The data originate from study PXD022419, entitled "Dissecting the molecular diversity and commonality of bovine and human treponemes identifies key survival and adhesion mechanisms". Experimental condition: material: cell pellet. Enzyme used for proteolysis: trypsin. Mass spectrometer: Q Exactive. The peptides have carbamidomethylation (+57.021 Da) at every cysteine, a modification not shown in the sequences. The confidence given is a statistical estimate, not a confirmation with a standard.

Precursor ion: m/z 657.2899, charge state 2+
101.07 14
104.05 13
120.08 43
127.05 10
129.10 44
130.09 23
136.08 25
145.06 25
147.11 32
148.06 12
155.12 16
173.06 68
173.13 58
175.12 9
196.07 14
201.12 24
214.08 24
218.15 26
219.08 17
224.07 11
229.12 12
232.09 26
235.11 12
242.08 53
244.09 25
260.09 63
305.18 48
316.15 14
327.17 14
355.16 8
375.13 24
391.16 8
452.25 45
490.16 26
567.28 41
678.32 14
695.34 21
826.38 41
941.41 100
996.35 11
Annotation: 101.07: Q immonium, 104.05: M immonium, 120.08: F immonium, 129.10: y1-H2O, 130.09: y1-NH3, 145.06: a2, 147.11: y1, 173.06: b2, 201.12: y2-NH3, 218.15: y2, 229.12: int(ID), 232.09: a3, 235.11: int(FS), 242.08: b3-H2O, 244.09: int(QD), 260.09: b3, 305.18: y3, 316.15: int(SID), 355.16: b4-H2O, 375.13: int(DMQ), 391.16: int(QDF), 452.25: y4, 490.16: int(DMQD), 567.28: y5, 678.32: y6-NH3, 695.34: y6, 826.38: y7, 941.41: y8
Candidates:
- DGSIDMQDFSAK | confident
Theoretical neutral mass: 1312.5605 Da
Explained intensity: 80%
Precursor neutral mass: 1312.565 Da